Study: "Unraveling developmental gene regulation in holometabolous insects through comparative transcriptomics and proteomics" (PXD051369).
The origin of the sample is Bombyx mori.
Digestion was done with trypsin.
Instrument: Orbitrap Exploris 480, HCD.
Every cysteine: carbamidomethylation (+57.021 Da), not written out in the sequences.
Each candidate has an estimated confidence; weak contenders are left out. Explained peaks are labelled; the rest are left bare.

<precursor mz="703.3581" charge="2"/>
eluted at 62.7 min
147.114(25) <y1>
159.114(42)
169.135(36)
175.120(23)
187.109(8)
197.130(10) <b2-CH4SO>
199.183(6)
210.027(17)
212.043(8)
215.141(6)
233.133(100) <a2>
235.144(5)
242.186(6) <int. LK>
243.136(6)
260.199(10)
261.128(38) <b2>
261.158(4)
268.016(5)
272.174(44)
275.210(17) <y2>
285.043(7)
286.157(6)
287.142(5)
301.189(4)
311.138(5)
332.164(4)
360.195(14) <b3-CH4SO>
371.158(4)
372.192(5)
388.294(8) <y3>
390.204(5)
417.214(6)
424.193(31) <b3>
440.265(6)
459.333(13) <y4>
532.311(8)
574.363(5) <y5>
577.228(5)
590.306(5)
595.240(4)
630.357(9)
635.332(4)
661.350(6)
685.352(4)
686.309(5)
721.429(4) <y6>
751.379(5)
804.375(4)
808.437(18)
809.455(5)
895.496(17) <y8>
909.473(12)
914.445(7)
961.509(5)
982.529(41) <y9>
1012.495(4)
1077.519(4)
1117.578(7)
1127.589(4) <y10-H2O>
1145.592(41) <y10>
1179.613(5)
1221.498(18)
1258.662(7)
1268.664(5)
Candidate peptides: {"M[Oxidation]LYSSSFDALKK": 0.99}
PTMs: oxidation on M1
Monoisotopic mass: 1404.6959 Da
Matched intensity: 46%
Bond coverage: 9 of 11
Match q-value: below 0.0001
Protein: Actin-depolymerizing factor 1 (100101180, Q1HPP5)
Residues: 105-116
Neutral mass: 1404.702 Da
Stretches of unproven order: M1-L2